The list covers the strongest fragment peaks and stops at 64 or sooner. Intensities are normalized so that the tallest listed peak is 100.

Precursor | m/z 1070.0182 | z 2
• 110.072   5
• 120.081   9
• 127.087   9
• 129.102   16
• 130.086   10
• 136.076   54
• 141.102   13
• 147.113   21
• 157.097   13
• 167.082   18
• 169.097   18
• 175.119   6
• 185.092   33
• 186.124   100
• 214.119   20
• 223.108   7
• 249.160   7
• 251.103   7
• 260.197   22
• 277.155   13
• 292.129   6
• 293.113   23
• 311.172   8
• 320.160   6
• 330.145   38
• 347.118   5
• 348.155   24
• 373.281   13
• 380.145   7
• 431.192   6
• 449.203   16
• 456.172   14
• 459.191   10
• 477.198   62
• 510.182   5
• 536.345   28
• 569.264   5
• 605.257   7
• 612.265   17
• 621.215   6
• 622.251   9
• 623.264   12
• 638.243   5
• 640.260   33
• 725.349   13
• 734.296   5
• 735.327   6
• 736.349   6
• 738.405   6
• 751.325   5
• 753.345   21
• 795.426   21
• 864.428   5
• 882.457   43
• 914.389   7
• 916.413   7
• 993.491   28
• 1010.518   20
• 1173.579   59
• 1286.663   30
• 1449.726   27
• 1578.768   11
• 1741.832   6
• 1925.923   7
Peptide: NVPSYEYLYQSGSDYLLK
Confidence: 99%
PTMs: none
Precursor error: +0.5 ppm
Cleavages seen: 15 of 17
Precursor neutral mass: 2138.022 Da
Termini: one end was not made by the enzyme
Marked peaks:
• 110.072   5 = ?
• 120.081   9 = ?
• 127.087   9 = ?
• 129.102   16 = y1-18
• 130.086   10 = y1-17
• 136.076   54 = Y immonium
• 141.102   13 = ?
• 147.113   21 = y1
• 157.097   13 = internal PS-28
• 167.082   18 = internal PS-18
• 169.097   18 = ?
• 175.119   6 = ?
• 185.092   33 = internal PS
• 186.124   100 = a2
• 214.119   20 = b2
• 223.108   7 = internal SY-28
• 249.160   7 = internal YL-28
• 251.103   7 = internal SY
• 260.197   22 = y2
• 277.155   13 = internal YL
• 292.129   6 = internal YQ
• 293.113   23 = internal YE
• 311.172   8 = b3
• 320.160   6 = ?
• 330.145   38 = internal PSY-18
• 347.118   5 = internal SGSD
• 348.155   24 = internal PSY
• 373.281   13 = y3
• 380.145   7 = internal SYE
• 431.192   6 = ?
• 449.203   16 = ?
• 456.172   14 = internal YEY
• 459.191   10 = ?
• 477.198   62 = internal PSYE
• 510.182   5 = ?
• 536.345   28 = y4
• 569.264   5 = internal YEYL
• 605.257   7 = ?
• 612.265   17 = ?
• 621.215   6 = ?
• 622.251   9 = ?
• 623.264   12 = ?
• 638.243   5 = ?
• 640.260   33 = internal PSYEY
• 725.349   13 = ?
• 734.296   5 = ?
• 735.327   6 = ?
• 736.349   6 = ?
• 738.405   6 = y6
• 751.325   5 = ?
• 753.345   21 = internal PSYEYL
• 795.426   21 = y7
• 864.428   5 = ?
• 882.457   43 = y8
• 914.389   7 = ?
• 916.413   7 = ?
• 993.491   28 = y9-17
• 1010.518   20 = y9
• 1173.579   59 = y10
• 1286.663   30 = y11
• 1449.726   27 = y12
• 1578.768   11 = y13
• 1741.832   6 = y14
• 1925.923   7 = y16

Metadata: Species listed for the study: Spodoptera frugiperda and Trichoplusia ni. The sample: strain: Sf21; material: cells; extract: tryptic peptides, high pH reversed-phase prefractionated; method: MaxQuant Andromeda peak list, HCD FTMS. The protease here was trypsin. Where isotope peaks gave a fragment's charge, it was converted to its singly charged m/z.